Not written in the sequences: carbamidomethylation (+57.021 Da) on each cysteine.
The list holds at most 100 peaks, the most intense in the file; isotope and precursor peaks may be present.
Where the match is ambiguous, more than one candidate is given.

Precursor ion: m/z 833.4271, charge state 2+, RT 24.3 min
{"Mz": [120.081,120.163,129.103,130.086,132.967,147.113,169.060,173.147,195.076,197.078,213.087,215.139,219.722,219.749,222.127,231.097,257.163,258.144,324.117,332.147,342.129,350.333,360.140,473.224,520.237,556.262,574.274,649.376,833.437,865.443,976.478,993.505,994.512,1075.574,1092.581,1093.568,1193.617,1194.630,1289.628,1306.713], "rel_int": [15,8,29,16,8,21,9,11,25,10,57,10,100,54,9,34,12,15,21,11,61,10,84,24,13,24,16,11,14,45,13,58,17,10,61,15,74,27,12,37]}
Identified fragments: {"120.081": "immonium F", "129.103": "y1-H2O", "130.086": "y1-NH3", "147.113": "y1", "213.087": "b2-H2O", "215.139": "int(LT)", "231.097": "b2", "257.163": "y2-H2O", "258.144": "y2-NH3", "332.147": "a3", "342.129": "b3-H2O", "360.140": "b3", "473.224": "b4", "556.262": "b5-H2O", "574.274": "b5", "649.376": "y5", "865.443": "y7", "976.478": "y8-NH3", "993.505": "y8", "994.512": "y8 13C", "1092.581": "y9", "1193.617": "y10", "1194.630": "y10 13C", "1306.713": "y11"}
Potential peptides:
  (ac)-STELTVQSERAFQK | near certain
Modifications: acetylation on the N-terminus
Molecular formula: C71H116N20O26
Calculated mass: 1664.8370 Da
Precursor error: +1.6 ppm
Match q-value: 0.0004
Source protein: Small ribosomal subunit protein uS17A (RPS11A, P0CX47)
Observed mass: 1664.840 Da
Stretches of unproven order: S1-T2, S8-E9, R10-Q13

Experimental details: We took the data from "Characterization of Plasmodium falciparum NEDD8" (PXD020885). Material from Saccharomyces cerevisiae was analysed. Sample conditions: strain: BY4741; material: anti-HA immunoprecipitate of cell lysate; genotype: rub1 deletion expressing HA-tagged yeast Rub1; treatment: anti-HA immunoprecipitation; medium: YPD; extract: in-gel tryptic digest. The proteins underwent trypsin digestion. Mass spectrometer: Q Exactive HF. Fragmentation method: HCD.